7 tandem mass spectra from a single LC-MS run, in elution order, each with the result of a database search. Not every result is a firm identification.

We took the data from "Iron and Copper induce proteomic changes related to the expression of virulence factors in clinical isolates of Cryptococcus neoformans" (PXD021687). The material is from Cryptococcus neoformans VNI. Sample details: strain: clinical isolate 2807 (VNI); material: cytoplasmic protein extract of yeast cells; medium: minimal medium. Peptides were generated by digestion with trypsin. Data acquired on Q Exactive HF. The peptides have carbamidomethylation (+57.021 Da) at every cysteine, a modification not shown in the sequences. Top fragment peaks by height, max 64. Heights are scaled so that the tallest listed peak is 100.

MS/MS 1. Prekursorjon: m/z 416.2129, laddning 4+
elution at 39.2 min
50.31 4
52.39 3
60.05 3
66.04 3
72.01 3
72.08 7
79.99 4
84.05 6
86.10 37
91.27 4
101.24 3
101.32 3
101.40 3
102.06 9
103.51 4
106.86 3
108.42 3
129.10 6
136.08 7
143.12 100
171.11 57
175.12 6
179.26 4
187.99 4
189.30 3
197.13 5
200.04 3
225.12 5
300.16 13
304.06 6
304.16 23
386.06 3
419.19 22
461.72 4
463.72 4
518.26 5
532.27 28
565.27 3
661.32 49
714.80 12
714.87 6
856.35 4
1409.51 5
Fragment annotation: -
ID: none found

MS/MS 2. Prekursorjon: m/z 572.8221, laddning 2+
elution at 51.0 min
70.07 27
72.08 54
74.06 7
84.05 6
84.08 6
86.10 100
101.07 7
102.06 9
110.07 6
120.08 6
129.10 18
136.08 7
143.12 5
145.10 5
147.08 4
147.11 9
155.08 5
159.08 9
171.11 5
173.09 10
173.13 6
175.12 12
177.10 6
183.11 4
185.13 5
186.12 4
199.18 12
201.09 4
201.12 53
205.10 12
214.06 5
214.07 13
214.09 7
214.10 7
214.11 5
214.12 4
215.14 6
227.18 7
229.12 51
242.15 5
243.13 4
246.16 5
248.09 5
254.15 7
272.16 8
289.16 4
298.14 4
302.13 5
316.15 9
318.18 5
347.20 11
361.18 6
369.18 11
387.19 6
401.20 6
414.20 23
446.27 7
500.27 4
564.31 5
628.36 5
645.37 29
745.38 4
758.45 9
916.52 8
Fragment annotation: -
ID: no confident match

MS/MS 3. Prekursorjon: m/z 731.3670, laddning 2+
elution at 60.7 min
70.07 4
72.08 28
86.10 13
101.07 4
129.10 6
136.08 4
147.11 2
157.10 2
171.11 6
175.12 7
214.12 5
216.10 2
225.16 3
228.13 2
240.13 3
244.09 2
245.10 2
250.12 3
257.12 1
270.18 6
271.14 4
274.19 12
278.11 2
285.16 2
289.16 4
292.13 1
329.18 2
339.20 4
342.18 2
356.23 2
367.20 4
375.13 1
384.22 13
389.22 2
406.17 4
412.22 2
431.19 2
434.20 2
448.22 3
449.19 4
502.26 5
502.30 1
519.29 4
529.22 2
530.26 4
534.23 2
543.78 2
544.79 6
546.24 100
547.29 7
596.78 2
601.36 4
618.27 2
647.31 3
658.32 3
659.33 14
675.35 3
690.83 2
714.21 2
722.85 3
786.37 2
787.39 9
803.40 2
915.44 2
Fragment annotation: -
ID: unidentified

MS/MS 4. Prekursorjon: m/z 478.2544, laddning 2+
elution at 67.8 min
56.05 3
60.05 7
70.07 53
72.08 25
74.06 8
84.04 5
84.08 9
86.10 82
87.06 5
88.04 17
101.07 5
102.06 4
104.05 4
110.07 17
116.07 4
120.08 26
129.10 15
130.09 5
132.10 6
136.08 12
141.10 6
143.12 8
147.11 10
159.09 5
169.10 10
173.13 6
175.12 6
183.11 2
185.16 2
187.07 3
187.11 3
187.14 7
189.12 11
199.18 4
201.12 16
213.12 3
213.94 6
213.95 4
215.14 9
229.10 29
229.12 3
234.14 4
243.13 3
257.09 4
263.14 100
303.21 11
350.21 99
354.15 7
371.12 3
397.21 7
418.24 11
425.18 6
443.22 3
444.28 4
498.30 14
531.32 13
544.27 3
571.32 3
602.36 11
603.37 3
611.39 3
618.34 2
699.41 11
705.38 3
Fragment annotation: -
ID: unknown

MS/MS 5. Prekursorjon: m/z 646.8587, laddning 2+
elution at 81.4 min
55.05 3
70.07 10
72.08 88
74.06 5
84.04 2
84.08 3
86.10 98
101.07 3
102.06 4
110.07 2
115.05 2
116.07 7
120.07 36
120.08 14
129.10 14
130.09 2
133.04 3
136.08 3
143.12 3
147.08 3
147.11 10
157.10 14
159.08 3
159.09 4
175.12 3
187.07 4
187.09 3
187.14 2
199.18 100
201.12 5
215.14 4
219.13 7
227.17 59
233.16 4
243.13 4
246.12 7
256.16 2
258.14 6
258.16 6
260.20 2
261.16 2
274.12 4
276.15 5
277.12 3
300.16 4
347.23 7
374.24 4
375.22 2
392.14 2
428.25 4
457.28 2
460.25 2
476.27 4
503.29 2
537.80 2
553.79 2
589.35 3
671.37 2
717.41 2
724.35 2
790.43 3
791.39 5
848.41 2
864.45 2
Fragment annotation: -
ID: none found

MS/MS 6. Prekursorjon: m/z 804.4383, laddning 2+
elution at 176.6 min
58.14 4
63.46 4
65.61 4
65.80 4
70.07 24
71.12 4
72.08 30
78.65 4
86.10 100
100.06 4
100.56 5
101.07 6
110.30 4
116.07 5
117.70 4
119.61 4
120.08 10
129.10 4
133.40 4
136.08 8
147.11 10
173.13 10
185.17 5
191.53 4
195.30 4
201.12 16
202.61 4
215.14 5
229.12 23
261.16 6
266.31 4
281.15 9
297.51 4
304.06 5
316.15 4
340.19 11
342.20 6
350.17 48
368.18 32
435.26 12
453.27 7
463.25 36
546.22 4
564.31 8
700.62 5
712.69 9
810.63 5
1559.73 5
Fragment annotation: -
ID: not identified

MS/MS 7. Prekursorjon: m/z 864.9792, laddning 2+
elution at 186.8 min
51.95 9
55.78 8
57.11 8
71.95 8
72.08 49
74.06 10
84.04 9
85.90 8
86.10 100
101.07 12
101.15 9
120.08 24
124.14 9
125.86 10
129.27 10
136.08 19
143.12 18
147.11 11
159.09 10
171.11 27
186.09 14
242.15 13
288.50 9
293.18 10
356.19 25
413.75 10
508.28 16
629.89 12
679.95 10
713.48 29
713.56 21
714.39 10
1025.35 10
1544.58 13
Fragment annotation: -
ID: not identified